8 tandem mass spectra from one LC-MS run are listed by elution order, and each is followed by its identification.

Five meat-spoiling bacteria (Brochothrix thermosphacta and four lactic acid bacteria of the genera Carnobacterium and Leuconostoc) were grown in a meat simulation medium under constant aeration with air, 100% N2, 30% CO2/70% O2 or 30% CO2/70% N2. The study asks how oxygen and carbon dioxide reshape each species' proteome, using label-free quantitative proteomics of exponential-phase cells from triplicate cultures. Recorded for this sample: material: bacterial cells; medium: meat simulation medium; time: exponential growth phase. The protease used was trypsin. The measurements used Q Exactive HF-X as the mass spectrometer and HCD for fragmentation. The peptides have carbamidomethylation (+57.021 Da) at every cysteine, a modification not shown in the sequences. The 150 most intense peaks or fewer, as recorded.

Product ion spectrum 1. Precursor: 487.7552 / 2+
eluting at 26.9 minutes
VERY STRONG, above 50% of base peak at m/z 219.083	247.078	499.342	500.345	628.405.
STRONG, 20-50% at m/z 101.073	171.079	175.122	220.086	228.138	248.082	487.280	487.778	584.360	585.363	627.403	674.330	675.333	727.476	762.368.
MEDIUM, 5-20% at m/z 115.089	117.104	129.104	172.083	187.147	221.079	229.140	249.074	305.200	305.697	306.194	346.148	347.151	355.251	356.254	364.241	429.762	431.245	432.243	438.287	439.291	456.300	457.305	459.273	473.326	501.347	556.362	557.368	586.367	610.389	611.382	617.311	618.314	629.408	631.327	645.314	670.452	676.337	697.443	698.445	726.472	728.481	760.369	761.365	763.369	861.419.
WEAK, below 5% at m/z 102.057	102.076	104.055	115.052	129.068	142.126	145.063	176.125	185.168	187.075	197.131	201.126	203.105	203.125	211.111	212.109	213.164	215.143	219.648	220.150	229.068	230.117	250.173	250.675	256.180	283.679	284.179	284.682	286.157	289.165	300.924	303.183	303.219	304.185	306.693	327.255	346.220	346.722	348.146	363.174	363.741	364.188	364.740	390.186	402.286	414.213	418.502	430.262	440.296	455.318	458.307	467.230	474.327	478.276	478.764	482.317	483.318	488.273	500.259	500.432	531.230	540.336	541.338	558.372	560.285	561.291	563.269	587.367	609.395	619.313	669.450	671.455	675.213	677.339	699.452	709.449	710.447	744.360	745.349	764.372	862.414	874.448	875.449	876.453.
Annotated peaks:
y1 +R	175.122
y2 +N	289.165
y4 +GI	459.273
y6 +GD	631.327
y7 +E	760.369
y8 +T	861.419
b2 +IT	215.143
b2-H2O	197.131
a2	187.147
imm E	102.057
y1 13C	176.125
Candidate: ITEGDGINR - 0.90
Mass error: +13.3 ppm
Explained intensity: 6%
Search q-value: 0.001
Neutral mass: 973.496 Da
Residues whose order the peaks leave open: G4-D5, G6-I7
Likely interfering peptide: RVVTQLSGGEQQR, 3+, precursor 486.61. Ions: b2 256.180, y2 303.183, b3 355.251, y3 431.245, b4 456.300, y4 560.285, b5 584.360, y5 617.311, y6 674.330, b6 697.443, y7 761.365, y8 874.448

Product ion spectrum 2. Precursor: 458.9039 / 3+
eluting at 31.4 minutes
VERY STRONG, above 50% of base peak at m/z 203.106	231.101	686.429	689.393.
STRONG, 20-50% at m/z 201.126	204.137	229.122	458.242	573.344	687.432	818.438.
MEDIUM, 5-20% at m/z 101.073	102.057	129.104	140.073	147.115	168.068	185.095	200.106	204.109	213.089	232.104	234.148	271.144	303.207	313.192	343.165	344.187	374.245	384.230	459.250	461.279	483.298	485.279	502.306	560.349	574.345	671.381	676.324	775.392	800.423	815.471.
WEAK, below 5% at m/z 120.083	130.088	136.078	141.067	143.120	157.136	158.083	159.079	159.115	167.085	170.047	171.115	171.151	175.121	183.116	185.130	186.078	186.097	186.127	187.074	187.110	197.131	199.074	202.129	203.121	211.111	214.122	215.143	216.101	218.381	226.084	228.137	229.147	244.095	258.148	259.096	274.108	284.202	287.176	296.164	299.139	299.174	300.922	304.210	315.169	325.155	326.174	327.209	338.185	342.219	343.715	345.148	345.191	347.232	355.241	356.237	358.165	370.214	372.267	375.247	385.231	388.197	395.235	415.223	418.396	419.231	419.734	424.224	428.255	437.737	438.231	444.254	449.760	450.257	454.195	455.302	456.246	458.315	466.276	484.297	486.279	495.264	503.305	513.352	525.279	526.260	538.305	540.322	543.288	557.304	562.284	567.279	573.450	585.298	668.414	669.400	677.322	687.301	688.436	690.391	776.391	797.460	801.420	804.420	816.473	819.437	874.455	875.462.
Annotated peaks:
y1 +R	175.121
y2 +Y	338.185
y4 +SH	562.284
y5 +N	676.324
y6 +V	775.392
y6²⁺	388.197
y7 +V	874.455
y7²⁺	437.737
b2 +NE	244.095
y8-H2O²⁺	485.279
y10-H2O²⁺	557.304
b2-H2O	226.084
a2	216.101
imm E	102.057
imm Y	136.078
y5 13C	677.322
y6 13C	776.391
y7 13C	875.462
Candidate: NESGIVVNSHYR - 0.90
Mass error: +15.3 ppm
Explained intensity: 6%
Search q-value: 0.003
Neutral mass: 1373.690 Da
Residues whose order the peaks leave open: N1-E2, S3-I5, S9-H10
Likely interfering peptide: TELAQAVGK, 2+, precursor 458.77. Ions: y1 147.115, y2 204.137, b2 231.101, y3 303.207, b3 344.187, y4 374.245, b4 415.223, y5 502.306, y6 573.344, y7 686.429, y8 815.471

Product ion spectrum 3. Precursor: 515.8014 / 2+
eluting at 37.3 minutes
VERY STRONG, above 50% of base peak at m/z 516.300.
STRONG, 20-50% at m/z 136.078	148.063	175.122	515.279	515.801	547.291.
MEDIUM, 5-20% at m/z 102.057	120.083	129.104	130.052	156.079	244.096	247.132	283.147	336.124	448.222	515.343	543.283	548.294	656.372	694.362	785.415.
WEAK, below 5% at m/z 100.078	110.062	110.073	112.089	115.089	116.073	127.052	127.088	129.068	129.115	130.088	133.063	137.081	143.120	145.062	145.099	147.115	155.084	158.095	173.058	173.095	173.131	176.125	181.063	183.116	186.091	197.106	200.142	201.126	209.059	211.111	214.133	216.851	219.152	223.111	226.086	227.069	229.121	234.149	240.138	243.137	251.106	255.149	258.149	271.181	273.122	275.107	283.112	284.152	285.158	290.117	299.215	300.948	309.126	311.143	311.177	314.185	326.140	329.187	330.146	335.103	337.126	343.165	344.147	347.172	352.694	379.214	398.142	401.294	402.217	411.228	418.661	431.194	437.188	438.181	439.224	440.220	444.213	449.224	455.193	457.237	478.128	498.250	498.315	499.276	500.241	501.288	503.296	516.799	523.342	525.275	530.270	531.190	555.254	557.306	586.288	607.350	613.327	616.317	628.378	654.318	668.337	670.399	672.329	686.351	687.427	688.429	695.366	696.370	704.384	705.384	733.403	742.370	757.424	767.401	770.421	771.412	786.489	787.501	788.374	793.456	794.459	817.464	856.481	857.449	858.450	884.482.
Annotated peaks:
y1 +R	175.122
y6	704.384
y6²⁺	352.694
y7 +I	817.464
b2 +GR	214.133
b5 +IPV	523.342
b8 +FAD	856.481
y1-NH3	158.095
y2-NH3	273.122
b2-NH3	197.106
parent²⁺	515.801
imm R-NH3	112.089
imm F	120.083
imm R	129.115
y1 13C	176.125
y6 13C	705.384
Candidate: GRIPVFADR - 0.90
Mass error: +15.8 ppm
Explained intensity: 15%
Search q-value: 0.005
Neutral mass: 1029.588 Da
Residues whose order the peaks leave open: G1-R2, P4-V5, F6-D8
Likely interfering peptide: GDYFVTGDR, 2+, precursor 515.24. Ions: b2 173.058, b3 336.124, y3 347.172, y4 448.222, y5 547.291, y6 694.362

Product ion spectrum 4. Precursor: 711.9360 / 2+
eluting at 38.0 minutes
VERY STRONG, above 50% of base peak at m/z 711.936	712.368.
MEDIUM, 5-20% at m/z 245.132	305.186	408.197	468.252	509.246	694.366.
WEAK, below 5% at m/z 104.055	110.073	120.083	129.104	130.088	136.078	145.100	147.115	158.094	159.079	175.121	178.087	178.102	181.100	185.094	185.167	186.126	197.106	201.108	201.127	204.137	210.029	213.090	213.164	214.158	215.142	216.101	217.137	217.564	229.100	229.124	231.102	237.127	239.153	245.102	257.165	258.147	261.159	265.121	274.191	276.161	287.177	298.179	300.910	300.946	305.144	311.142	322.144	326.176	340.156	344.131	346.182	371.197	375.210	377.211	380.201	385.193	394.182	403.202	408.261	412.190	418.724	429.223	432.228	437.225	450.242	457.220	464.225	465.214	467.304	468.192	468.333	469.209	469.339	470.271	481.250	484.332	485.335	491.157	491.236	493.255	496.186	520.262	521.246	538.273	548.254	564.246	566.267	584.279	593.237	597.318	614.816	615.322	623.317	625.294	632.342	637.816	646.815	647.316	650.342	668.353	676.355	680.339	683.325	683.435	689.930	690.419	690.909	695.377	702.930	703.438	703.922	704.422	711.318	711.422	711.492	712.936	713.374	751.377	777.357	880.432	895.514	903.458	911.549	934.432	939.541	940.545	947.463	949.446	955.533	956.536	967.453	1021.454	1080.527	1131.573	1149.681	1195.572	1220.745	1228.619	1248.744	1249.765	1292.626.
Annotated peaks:
y1 +R	175.121
y2 +V	274.191
y4 +PL	484.332
y9	955.533
b2 +VL	213.164
b4 +VR	468.333
b9	939.541
b9²⁺	470.271
b11 +PL	1149.681
b12 +V	1248.744
y1-NH3	158.094
y2-NH3	257.165
y4-NH3	467.304
a2	185.167
a9	911.549
parent-H2O²⁺	702.930
parent²⁺	711.936
b4 13C	469.339
y4 13C	485.335
parent-H2O²⁺ 13C	703.438
b9 13C	940.545
y9 13C	956.536
Candidate: VLVRPSGTEPLVR - 0.90
Mass error: +15.5 ppm
Explained intensity: 26%
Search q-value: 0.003
Neutral mass: 1421.857 Da
Residues whose order the peaks leave open: V1-L2, V3-R4, P5-E9, P10-L11

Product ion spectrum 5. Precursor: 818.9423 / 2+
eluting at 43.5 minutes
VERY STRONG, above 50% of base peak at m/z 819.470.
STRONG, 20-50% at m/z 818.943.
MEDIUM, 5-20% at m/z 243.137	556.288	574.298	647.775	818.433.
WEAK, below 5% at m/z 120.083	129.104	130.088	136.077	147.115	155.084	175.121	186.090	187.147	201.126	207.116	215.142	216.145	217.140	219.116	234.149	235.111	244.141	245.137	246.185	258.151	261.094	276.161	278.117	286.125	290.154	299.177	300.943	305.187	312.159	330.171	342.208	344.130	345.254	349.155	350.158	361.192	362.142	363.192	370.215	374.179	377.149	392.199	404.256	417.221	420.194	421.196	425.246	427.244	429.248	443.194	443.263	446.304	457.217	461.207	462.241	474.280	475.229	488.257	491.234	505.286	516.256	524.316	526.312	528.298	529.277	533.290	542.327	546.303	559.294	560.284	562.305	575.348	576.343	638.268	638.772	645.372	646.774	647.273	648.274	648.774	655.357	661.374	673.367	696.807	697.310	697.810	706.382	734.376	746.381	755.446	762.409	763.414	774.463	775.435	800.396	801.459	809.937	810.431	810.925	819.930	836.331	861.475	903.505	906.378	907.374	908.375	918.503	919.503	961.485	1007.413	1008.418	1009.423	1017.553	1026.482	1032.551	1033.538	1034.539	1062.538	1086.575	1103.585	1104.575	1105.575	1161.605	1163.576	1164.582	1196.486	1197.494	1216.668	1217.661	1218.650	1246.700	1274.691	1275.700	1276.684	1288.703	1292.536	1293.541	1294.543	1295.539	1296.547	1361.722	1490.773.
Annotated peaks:
y1 +K	147.115
y2 +E	276.161
y3 +S	363.192
y7	734.376
b4	562.305
b5 +V	661.374
b6 +L	774.463
b7 +E	903.505
b8 +N	1017.553
b9 +S	1104.575
b10 +G	1161.605
b11 +L	1274.691
b12 +S	1361.722
b13 +E	1490.773
y1-H2O	129.104
y1-NH3	130.088
y2-H2O	258.151
b9-H2O	1086.575
a11	1246.700
parent-H2O²⁺	809.937
parent-NH3²⁺	810.431
parent²⁺	818.943
imm Y	136.077
b9 13C	1105.575
b11 13C	1275.700
Candidate: RLYEVLENSGLSEK - 0.90
Mass error: +14.2 ppm
Explained intensity: 17%
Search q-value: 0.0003
Neutral mass: 1635.870 Da
Residues whose order the peaks leave open: R1-E4
Likely interfering peptide: AYNAIANGVGETAVSAK, 2+, precursor 818.43. Ions: b2 235.111, y3 305.187, b3 349.155, y4 404.256, b4 420.194, y6 576.343, y8 762.409, y9 861.475, y10 918.503, y11 1032.551, y12 1103.585, y13 1216.668

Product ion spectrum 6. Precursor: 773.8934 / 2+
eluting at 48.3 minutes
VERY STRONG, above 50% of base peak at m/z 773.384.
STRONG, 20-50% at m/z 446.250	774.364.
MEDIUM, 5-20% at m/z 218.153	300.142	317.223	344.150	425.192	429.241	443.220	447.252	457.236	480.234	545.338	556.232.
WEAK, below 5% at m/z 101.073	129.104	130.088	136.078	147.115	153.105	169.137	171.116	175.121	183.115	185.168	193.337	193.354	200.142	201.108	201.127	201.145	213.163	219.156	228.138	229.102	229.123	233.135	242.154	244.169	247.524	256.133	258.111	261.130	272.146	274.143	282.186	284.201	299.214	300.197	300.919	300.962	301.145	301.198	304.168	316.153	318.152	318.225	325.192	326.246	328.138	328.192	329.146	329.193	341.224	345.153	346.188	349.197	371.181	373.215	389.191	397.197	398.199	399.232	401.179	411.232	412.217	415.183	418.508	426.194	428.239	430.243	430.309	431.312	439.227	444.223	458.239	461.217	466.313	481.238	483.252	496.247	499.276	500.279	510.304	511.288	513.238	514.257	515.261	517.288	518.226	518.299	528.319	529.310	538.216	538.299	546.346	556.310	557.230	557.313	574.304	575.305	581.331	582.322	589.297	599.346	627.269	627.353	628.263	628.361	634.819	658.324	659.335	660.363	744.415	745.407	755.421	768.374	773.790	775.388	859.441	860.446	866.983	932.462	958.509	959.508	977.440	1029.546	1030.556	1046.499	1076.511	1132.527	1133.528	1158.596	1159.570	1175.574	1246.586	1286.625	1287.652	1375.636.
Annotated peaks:
y1 +R	175.121
y3 +NG	346.188
y4 +D	461.217
y5 +I	574.304
y7 +GL	744.415
y8 +D	859.441
y9 +V	958.509
y10 +A	1029.546
y11 +E	1158.596
b2 +M[Oxidation]L	261.130
b3 +Q	389.191
y12-H2O²⁺	634.819
b3-CH4SO	325.192
b3-H2O	371.181
a2	233.135
imm Q	101.073
y5 13C	575.305
y8 13C	860.446
y9 13C	959.508
y10 13C	1030.556
Candidate: M[Oxidation]LQEAVDGLIDNGR - 0.90
Mass error: +17.1 ppm
Explained intensity: 4%
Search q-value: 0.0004
Neutral mass: 1545.772 Da
Residues whose order the peaks leave open: M1-L2, G8-L9, N12-G13

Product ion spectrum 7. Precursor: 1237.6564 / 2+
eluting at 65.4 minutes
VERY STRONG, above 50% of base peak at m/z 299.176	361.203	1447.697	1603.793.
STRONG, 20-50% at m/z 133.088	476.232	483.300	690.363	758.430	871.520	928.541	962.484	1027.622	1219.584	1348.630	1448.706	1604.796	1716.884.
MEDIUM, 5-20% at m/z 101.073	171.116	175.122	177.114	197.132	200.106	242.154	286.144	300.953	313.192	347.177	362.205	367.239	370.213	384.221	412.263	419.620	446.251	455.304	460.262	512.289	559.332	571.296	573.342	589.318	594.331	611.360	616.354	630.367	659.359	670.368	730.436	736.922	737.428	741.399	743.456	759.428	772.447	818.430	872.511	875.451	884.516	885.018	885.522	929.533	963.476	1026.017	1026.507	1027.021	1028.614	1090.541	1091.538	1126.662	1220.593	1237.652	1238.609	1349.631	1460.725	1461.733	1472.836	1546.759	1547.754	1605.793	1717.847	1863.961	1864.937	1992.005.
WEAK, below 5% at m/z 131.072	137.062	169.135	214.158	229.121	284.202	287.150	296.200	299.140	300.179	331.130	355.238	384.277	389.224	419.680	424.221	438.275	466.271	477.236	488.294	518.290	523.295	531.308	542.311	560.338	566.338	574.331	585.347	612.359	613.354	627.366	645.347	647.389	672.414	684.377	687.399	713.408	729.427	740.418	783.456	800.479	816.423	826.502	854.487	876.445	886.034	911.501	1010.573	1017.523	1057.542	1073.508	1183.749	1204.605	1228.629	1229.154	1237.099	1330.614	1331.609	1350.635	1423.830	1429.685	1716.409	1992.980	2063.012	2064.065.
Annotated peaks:
y1 +R	175.122
y2 +W	361.203
y3 +D	476.232
y4 +I	589.318
y5 +T	690.363
y6 +Q	818.430
y7 +G	875.451
y8 +S	962.484
y9 +Q	1090.541
y10 +E	1219.584
y11 +E	1348.630
y12 +V	1447.697
y13 +V	1546.759
y14 +G	1603.793
y15 +L	1716.884
y16 +F	1863.961
y17 +Q	1992.005
b2 +VA	171.116
b3 +Q	299.176
b4 +I	412.263
b5 +A	483.300
b6 +Q	611.360
b7 +F	758.430
b8 +L	871.520
b9 +G	928.541
b10 +V	1027.622
b11 +V	1126.662
y9-NH3	1073.508
y11-H2O	1330.614
y12-H2O	1429.685
b5-NH3	466.271
b6-NH3	594.331
b7-H2O	740.418
b7-NH3	741.399
b8-NH3	854.487
b9-NH3	911.501
b10-NH3	1010.573
a5	455.304
a7	730.436
parent-NH3²⁺	1229.154
parent²⁺	1237.652
internal-AQ	200.106
internal-QI-CO	214.158
internal-VE	229.121
internal-QI	242.154
internal-AQI	313.192
internal-AQF	347.177
internal-QFL	389.224
internal-IAQF	460.262
imm Q	101.073
b3 13C	300.179
y2 13C	362.205
y3 13C	477.236
b6 13C	612.359
b7 13C	759.428
y9 13C	1091.538
y10 13C	1220.593
y11-H2O 13C	1331.609
y11 13C	1349.631
y11 13C2	1350.635
y12 13C	1448.706
y13 13C	1547.754
y14 13C	1604.796
y14 13C2	1605.793
Candidate: VAQIAQFLGVVEEQSGQTIDWR - 0.99
Mass error: +15.4 ppm
Explained intensity: 68%
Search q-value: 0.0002
Neutral mass: 2473.298 Da
Residues whose order the peaks leave open: V1-A2

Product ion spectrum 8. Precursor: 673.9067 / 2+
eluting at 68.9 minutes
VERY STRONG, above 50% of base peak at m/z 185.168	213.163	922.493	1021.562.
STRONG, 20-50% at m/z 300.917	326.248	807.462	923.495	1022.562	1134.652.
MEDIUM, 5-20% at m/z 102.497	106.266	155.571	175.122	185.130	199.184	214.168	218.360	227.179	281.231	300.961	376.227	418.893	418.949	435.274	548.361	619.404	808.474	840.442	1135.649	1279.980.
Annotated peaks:
y1 +R	175.122
y3 +LF	435.274
y4 +L	548.361
y5 +A	619.404
y7 +GM	807.462
y8 +D	922.493
y9 +V	1021.562
y10 +L	1134.652
b2 +VL	213.163
b3 +L	326.248
a2	185.168
internal-AL	185.130
internal-LL-CO	199.184
internal-LL	227.179
b2 13C	214.168
y8 13C	923.495
y9 13C	1022.562
y10 13C	1135.649
Candidate: VLLVDGMALLFR - 0.99
Mass error: +14.6 ppm
Explained intensity: 83%
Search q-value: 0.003
Neutral mass: 1345.799 Da
Residues whose order the peaks leave open: V1-L2, G6-M7, L10-F11